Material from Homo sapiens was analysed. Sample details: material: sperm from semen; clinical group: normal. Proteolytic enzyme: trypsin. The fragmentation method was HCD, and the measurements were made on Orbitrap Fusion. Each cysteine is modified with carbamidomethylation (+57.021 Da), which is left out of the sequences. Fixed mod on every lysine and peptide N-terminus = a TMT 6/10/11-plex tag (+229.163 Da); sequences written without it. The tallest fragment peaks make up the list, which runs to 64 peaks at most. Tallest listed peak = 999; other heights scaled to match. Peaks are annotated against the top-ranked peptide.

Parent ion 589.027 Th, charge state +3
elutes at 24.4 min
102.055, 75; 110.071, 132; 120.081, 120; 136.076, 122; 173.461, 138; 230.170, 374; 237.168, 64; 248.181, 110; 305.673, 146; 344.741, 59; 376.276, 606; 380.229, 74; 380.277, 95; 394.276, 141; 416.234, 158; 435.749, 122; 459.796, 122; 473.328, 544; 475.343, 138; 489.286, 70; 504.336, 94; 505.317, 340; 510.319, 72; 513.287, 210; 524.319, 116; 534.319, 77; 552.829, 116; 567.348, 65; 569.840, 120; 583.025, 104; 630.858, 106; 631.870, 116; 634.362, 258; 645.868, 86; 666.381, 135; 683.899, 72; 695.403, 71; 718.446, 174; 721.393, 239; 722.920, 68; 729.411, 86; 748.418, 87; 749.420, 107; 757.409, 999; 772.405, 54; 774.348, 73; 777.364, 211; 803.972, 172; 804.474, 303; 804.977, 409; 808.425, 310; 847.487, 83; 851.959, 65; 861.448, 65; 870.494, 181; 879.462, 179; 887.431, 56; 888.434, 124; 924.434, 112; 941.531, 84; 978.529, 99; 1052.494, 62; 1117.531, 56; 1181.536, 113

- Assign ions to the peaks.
  y1 = 376.276; y2 = 475.343; y4 = 718.446; y5 = 847.487; y6 = 978.529; b2(2+) = 344.741; b3(2+) = 394.276; b4(2+) = 459.796; b5(2+) = 524.319; b6(2+) = 552.829; b7(2+) = 645.868; b8(2+) = 695.403; p-18(3+) = 583.025; immonium E = 102.055; whole tag = 230.170

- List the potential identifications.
  1. KTVMEGWVK (very strong, 99%)